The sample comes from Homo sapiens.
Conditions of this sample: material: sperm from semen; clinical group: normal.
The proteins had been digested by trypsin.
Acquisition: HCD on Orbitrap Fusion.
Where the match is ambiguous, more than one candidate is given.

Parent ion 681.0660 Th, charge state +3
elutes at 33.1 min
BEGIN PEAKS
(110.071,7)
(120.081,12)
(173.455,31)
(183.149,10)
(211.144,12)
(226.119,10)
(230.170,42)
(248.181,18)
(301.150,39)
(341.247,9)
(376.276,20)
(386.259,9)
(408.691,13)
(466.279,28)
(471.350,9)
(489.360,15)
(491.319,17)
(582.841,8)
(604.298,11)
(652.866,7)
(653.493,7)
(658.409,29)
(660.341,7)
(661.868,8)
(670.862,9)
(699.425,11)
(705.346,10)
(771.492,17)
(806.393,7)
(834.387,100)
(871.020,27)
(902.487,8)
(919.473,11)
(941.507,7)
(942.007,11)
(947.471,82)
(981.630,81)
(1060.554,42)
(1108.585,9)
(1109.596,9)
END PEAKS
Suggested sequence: (+229.16)-DVC(+57.02)TELLPLIK(+229.16)PQG
Confidence: 0.99
Modified residues: a TMT 6/10/11-plex tag on the N-terminus, carbamidomethylation on C3 and a TMT 6/10/11-plex tag on K11
Formula: C86[13C]8H159N19[15N]2O26S
Error: +3.3 ppm
Explained intensity: 68%
Protein match: Carbonyl reductase [NADPH] 1 (CBR1, P16152)
Species: Homo sapiens
Cleavage: one end was not made by the enzyme
Order not shown by the fragments: D1-C3, P8-L9, P12-G14
Annotated peaks: 301.15 is y3; 658.41 is y4; 771.49 is y5; 981.63 is y7; 491.32 is y7^2+; 604.30 is b3; 705.35 is b4; 834.39 is b5; 947.47 is b6; 1060.55 is b7; 871.02 is b11^2+; 806.39 is a5; 919.47 is a6; 183.15 is LP-CO internal; 211.14 is LP internal; 226.12 is PQ internal; 471.35 is IK(+229.16) internal; 230.17 is whole tag